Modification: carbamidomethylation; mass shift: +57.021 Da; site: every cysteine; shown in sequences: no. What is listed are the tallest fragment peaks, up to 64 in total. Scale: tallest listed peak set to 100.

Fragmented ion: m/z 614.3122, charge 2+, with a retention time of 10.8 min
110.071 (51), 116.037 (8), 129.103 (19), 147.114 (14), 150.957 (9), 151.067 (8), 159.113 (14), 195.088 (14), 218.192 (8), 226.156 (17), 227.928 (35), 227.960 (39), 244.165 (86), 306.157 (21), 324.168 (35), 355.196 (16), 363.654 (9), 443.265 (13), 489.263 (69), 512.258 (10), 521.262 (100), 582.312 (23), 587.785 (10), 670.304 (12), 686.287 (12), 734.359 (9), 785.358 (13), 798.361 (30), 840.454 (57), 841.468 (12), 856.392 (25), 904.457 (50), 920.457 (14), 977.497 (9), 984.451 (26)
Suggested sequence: SVHGGTM[Oxidation]VAQPK (99%)
Modified residues: oxidation on M7 | Chemical formula: C51H86N16O17S | Precursor error: +1.7 ppm | Explained intensity: 78% | Protein match: Septin (Sept7, A0AAX6NZM4) | Location: 14-25 | Measured neutral mass: 1226.610 Da
Explained peaks: 147.114: y1+ +K | 244.165: y2+ +P | 443.265: y4+ +AQ | 904.457: y9+ | 521.262: y10++ +H | 324.168: b3+ +SVH | 686.287: b7+ | 785.358: b8+ +V | 856.392: b9+ +A | 984.451: b10+ +Q | 129.103: y1-H2O+ | 226.156: y2-H2O+ | 355.196: y3-NH3+ | 840.454: y9-CH4SO+ | 489.263: y10-CH4SO++ | 512.258: y10-H2O++ | 306.157: b3-H2O+ | 920.457: b10-CH4SO+ | 159.113: a2+ | 582.312: precursor-CH4SO++ | 195.088: int. HG | 110.071: imm. H

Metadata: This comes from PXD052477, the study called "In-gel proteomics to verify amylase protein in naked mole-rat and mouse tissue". The study's record names Mus musculus and Heterocephalus glaber. Recorded for this sample: extract: in-gel tryptic digest. The enzyme used for digestion was trypsin. Note that the data were acquired on Orbitrap Exploris 480 with HCD fragmentation.